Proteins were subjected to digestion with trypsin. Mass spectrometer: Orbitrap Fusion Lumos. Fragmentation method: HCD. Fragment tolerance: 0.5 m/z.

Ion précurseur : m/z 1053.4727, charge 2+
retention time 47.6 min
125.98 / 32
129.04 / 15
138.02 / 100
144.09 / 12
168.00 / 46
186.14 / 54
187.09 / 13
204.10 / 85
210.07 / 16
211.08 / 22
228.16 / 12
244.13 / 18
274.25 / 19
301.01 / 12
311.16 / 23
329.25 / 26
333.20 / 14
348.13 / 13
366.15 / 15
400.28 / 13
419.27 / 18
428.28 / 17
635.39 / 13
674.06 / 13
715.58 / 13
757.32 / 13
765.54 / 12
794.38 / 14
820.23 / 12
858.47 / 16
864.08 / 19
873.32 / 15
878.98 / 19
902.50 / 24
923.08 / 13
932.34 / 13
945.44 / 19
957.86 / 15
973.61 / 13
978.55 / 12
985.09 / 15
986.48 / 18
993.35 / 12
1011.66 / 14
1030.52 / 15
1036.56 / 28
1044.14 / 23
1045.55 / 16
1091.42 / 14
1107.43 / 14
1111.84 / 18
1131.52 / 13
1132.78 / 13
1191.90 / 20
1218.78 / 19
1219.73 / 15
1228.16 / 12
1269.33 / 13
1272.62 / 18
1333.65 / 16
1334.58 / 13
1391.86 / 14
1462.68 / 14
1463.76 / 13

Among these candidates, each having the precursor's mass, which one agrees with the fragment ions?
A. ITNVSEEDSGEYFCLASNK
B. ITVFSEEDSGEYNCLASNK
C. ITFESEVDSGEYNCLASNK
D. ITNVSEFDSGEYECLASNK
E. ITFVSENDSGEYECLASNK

The answer is ITNVSEEDSGEYFCLASNK, option A. Ion matches (b and y): 10 for A, 4 for B, 4 for C, 7 for D and 6 for E.

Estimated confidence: very high, 98%
Peaks accounted for: {"y2-NH3": 244.13, "b3-H2O": 311.16, "b3": 329.25, "y3": 348.13, "a4": 400.28, "y4": 419.27, "b4": 428.28, "y6": 635.39, "y8": 945.44, "y10": 1131.52, "y12": 1333.65, "y12 M+1": 1334.58, "y13": 1462.68, "y13 M+1": 1463.76}